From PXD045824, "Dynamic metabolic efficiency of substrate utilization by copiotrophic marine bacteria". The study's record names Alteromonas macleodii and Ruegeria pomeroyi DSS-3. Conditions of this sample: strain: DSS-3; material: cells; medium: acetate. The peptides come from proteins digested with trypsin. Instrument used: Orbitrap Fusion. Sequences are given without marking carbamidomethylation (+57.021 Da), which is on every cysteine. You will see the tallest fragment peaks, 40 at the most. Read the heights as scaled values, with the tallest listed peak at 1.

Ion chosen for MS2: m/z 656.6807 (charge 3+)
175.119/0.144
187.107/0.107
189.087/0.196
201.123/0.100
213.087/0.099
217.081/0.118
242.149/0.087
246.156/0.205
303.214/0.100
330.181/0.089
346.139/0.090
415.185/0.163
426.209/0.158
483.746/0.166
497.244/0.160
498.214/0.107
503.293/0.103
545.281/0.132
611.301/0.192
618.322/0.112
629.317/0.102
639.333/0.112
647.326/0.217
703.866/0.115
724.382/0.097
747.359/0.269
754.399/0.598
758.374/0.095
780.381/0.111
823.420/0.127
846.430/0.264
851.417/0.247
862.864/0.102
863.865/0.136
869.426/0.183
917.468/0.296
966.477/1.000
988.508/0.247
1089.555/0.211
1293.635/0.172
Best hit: LGDELTLFIPDQRPWAP
Conf.: strong
Calculated mass: 1967.0153 Da
Precursor error: +2.5 ppm
Matched intensity: 46%
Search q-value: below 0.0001
From protein: MOSC domain protein (SPO3104, Q5LNU9)
Protein's organism: Ruegeria pomeroyi
Peaks accounted for: 966.477: y8, 754.399: y6, 851.417: y7-H2O, 611.301: b6-H2O, 869.426: y7, 483.746: y8 2+, 415.185: b4, 497.244: int. PDQR, 426.209: y7-H2O 2+, 780.381: int. PDQRPW, 187.107: y2, 629.317: b6, 213.087: int. PD, 724.382: b7-H2O
Probably co-isolated: DTFSLLGFTAAVEDAEKR [z=3] - 175.119: y1, 217.081: b2, 303.214: y2, 503.293: y4, 618.322: y5, 747.359: y6, 846.430: y7, 917.468: y8, 988.508: y9, 1089.555: y10, 1293.635: y12